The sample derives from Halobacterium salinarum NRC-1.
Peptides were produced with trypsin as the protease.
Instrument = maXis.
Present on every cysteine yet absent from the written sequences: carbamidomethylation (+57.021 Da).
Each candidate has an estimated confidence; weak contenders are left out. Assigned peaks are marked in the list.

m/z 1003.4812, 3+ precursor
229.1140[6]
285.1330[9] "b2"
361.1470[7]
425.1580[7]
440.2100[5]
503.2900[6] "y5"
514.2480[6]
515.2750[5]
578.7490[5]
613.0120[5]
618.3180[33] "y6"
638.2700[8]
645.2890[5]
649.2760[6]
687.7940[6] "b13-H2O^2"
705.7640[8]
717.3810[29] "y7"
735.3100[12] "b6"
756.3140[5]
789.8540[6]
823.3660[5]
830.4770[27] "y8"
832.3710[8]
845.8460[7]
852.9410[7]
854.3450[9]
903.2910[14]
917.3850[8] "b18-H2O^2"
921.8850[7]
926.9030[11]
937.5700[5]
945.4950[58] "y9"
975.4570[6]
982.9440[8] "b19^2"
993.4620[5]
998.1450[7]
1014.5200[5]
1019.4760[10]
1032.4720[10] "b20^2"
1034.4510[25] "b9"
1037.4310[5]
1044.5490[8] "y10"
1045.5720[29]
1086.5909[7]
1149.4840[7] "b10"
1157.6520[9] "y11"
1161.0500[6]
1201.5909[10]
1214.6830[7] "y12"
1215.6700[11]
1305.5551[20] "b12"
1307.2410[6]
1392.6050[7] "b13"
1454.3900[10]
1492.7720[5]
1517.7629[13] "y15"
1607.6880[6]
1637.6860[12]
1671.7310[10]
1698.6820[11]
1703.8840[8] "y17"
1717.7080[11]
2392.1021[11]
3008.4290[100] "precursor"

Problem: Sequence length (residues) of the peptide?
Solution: The peptide has 29 residues.

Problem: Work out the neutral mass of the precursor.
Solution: 3007.422 Da = 3 × (m/z − 1.00728).

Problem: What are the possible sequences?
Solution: FHTDAYDALDGVSVDTSGLVDLVDAGVTR
Match confidence: 99%